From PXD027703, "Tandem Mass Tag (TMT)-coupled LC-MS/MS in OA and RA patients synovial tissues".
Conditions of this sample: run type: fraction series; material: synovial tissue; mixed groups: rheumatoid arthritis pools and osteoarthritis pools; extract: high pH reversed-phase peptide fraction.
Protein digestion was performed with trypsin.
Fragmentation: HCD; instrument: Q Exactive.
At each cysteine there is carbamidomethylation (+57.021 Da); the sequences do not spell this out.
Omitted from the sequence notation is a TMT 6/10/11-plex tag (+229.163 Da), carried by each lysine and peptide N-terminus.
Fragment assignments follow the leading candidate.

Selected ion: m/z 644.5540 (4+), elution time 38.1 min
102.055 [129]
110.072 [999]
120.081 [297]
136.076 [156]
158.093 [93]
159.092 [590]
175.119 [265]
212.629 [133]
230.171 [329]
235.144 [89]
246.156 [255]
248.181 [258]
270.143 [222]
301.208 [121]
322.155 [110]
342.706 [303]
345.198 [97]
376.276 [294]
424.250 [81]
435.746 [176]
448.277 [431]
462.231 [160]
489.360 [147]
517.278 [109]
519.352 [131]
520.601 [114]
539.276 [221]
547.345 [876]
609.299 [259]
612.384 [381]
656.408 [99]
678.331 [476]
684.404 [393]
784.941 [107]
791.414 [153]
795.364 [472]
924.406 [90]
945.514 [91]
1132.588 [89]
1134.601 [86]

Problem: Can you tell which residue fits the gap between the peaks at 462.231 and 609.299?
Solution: It works out to 147.068, which fits phenylalanine (F) (residue mass 147.068).

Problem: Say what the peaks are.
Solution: 175.12 [y1 +R]; 246.16 [y2 +A]; 462.23 [y4 +SE]; 609.30 [y5 +F]; 795.36 [y7 +GE]; 924.41 [y8 +E]; 301.21 [b1 +A]; 448.28 [b2 +F]; 547.35 [b3 +V]; 684.40 [b4 +H]; 342.71 [b4^2]; 435.75 [b5^2 +W]; 517.28 [b6^2 +Y]; 158.09 [y1-NH3]; 519.35 [a3]; 656.41 [a4]; 102.06 [imm E]; 110.07 [imm H]; 120.08 [imm F]; 136.08 [imm Y]; 159.09 [imm W]; 230.17 [tag ion]

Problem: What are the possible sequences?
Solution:
#1 AFVHWYVGEGM[+15.9949]EEGEFSEAR, 0.99
Probable co-eluting peptide: DFADIPNLR (2+, m/z 645.36): 612.38 [y5]; 678.33 [b4]; 791.41 [b5]; 945.51 [y8]